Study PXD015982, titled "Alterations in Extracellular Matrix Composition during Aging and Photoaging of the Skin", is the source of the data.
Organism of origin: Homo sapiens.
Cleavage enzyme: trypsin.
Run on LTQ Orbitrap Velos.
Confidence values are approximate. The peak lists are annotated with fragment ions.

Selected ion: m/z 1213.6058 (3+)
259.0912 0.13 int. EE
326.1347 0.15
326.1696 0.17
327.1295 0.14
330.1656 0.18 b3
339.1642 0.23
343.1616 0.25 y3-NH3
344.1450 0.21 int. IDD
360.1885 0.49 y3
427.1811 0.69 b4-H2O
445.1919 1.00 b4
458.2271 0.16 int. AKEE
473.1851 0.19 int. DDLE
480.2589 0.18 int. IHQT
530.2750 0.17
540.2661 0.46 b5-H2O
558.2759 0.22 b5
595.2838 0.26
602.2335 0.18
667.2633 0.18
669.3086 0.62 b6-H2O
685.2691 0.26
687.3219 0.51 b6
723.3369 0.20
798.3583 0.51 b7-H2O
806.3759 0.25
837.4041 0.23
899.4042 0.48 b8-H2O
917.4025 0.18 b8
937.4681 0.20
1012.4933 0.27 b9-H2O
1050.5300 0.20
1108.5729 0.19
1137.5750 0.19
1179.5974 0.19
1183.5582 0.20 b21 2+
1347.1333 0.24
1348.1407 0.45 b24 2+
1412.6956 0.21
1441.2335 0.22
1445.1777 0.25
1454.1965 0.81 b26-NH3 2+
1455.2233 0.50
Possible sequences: {"TIDDLEETLASAKEENVEIHQTLDQTLLELNN": "90%"}
PTMs: none | Calculated monoisotopic mass: 3637.7847 Da | Precursor error: +3.0 ppm | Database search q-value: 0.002 | Neutral mass: 3637.796 Da | Order not shown by the fragments: T1-D3, E7-T8, L9-Q21, T22-D24, Q25-E29, L30-N32